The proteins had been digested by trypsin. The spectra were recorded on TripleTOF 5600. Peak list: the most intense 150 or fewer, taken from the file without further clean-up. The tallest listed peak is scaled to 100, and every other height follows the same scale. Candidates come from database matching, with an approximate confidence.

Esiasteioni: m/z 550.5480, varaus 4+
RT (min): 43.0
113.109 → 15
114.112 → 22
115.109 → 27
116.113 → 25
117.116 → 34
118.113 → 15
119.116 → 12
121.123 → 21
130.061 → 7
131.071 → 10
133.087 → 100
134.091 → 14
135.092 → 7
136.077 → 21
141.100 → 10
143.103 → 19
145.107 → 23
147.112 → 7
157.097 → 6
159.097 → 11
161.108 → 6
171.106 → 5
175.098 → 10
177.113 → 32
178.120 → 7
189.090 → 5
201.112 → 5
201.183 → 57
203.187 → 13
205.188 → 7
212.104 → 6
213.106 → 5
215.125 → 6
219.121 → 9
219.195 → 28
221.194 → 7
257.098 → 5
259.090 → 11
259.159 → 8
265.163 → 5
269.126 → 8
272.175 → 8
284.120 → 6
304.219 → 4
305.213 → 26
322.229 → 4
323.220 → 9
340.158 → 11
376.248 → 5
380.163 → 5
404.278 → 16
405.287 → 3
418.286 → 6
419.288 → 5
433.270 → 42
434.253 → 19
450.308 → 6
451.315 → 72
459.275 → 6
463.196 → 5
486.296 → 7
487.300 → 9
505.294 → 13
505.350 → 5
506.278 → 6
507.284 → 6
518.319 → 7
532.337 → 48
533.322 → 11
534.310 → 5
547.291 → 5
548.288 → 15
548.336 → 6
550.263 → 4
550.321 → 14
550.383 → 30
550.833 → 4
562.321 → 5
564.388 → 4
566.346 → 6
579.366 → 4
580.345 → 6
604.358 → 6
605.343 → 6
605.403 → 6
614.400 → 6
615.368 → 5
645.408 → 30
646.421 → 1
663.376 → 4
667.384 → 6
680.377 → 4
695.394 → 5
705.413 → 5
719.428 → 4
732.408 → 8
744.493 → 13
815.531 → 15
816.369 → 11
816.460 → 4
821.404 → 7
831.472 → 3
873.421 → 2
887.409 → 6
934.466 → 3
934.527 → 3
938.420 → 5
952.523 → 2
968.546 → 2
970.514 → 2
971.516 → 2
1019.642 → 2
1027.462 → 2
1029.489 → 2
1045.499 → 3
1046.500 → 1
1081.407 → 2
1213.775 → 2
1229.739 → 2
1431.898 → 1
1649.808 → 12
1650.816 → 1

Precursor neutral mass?
Taking the proton mass 1.00728 off the m/z and then multiplying by 4 gives 2198.163 Da.

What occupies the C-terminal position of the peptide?
Lysine, symbol K.

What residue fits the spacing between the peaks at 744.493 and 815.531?
For a gap of 71.038, the match is alanine (A), with residue mass 71.037.

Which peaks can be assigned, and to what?
451.315 y1 +K[iTRAQ8plex], 667.384 y3 +SE, 887.409 y5 +AC[Methylthio], 1045.499 y7 +GT, 433.270 b1 +[iTRAQ8plex]-Q, 532.337 b2 +V, 744.493 b4 +LV, 815.531 b5 +A, 1027.462 y7-18, 1649.808 y14-18, 269.126 internal-PGN, 340.158 internal-APGN, 305.213 tag ion, 113.109 tag reporter, 114.112 tag reporter, 115.109 tag reporter, 116.113 tag reporter, 117.116 tag reporter, 118.113 tag reporter, 119.116 tag reporter, 1046.500 y7 M+1, 1650.816 y14-18 M+1

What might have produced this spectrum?
1. [iTRAQ8plex]-QVLVAPGNAGTAC[Methylthio]SEK[iTRAQ8plex] - secure

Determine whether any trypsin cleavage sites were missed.
No.

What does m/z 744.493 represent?
m/z: 744.493 | Ion: b4 | Description: the first 4 residues (QVLV), charge 1+

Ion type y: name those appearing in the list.
y1, y3, y5 and y7.